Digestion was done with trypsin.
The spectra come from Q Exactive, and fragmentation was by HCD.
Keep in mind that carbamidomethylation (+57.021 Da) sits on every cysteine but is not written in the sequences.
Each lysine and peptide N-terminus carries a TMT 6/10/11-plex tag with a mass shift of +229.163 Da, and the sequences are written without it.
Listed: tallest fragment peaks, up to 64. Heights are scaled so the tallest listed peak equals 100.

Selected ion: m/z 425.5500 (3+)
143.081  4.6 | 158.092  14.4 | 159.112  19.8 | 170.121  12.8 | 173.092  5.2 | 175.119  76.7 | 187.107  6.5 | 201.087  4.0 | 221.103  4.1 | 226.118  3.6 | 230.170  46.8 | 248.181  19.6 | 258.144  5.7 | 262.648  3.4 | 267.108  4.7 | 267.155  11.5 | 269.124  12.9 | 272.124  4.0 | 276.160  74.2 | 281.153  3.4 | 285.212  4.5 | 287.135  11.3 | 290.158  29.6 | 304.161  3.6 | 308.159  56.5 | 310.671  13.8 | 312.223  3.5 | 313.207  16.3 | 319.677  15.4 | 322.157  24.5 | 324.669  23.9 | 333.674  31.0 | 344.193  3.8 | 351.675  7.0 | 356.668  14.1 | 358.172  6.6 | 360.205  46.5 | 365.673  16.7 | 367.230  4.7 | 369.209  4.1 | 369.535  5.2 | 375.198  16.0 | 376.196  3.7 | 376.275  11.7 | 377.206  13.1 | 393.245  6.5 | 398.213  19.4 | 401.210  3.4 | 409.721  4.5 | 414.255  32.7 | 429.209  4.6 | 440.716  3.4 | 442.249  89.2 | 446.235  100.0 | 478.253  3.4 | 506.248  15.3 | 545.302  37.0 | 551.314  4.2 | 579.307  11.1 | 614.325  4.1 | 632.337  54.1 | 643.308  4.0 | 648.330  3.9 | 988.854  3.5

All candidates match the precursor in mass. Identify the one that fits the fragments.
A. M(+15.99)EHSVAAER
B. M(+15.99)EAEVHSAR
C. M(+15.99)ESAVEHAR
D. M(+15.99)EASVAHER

A fits best. How many b and y ions match? 11 for A, 3 for B, 3 for C and 4 for D.

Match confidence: 99%
Peaks accounted for: 446.235: y4, 442.249: b2-CH4SO, 175.119: y1, 308.159: y6-NH3++, 632.337: y6, 230.170: intact tag, 545.302: y5, 322.157: b3++, 159.112: int(SV-CO), 365.673: b4++, 375.198: y3, 506.248: b2, 158.092: y1-NH3, 356.668: b4-H2O++, 377.206: b1, 287.135: y2-NH3, 579.307: b3-CH4SO, 358.172: y3-NH3, 187.107: int(SV), 258.144: int(SVA), 173.092: int(AE-CO), 267.108: int(EH), 143.081: int(AA), 429.209: y4-NH3, 614.325: y6-H2O, 643.308: b3, 272.124: int(AAE), 201.087: int(AE), 376.196: y7-H2O++, 304.161: y2, 478.253: a2, 440.716: y8-H2O++